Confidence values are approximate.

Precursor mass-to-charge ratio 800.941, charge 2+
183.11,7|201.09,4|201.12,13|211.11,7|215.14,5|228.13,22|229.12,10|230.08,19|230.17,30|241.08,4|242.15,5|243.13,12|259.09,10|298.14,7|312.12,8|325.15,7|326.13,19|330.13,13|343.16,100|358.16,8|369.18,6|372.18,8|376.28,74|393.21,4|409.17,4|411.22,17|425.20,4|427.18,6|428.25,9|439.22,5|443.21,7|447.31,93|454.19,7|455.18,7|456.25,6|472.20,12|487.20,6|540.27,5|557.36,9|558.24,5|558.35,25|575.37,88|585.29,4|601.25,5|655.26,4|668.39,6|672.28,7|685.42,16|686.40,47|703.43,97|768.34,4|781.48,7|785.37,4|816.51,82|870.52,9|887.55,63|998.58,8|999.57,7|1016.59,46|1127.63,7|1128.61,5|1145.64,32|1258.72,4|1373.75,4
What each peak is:
376.28,y1
447.31,y2
575.37,y3
703.43,y4
816.51,y5
887.55,y6
1016.59,y7
1145.64,y8
1258.72,y9
1373.75,y10
228.13,b2
343.16,b3
456.25,b4
585.29,b5
785.37,b7
557.36,y3-H2O
558.35,y3-NH3
685.42,y4-H2O
686.40,y4-NH3
870.52,y6-NH3
998.58,y7-H2O
999.57,y7-NH3
1127.63,y8-H2O
1128.61,y8-NH3
211.11,b2-NH3
325.15,b3-H2O
326.13,b3-NH3
439.22,b4-NH3
768.34,b7-NH3
428.25,a4
201.09,EA internal
201.12,DL-CO internal
215.14,LE-CO internal
229.12,DL internal
230.08,ND internal
241.08,EE-H2O internal
242.15,LQ internal
243.13,LE internal
259.09,EE internal
312.12,EEA-H2O internal
330.13,EEA internal
358.16,DLE internal
372.18,LEE internal
443.21,LEEA internal
472.20,NDLE internal
487.20,DLEE internal
230.17,cleaved tag
Proposed sequence: LNDLEEALQQAK(tmt)
Estimated confidence: firm, 99%
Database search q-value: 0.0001
Organism: Homo sapiens
Observed mass: 1599.867 Da
Order not shown by the fragments: L1-N2

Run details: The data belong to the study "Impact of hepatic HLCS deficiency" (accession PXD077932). The sample material stems from Mus musculus. Conditions of this sample: run type: fraction series; material: liver; genotype: Hlcs floxed; time: 24 h fasted; tmt mix: eGFP-injected control and iCre-injected Hlcs liver knockout; fraction: 18. Proteolytic enzyme: trypsin. Acquisition details: instrument Orbitrap Fusion Lumos, fragmentation HCD.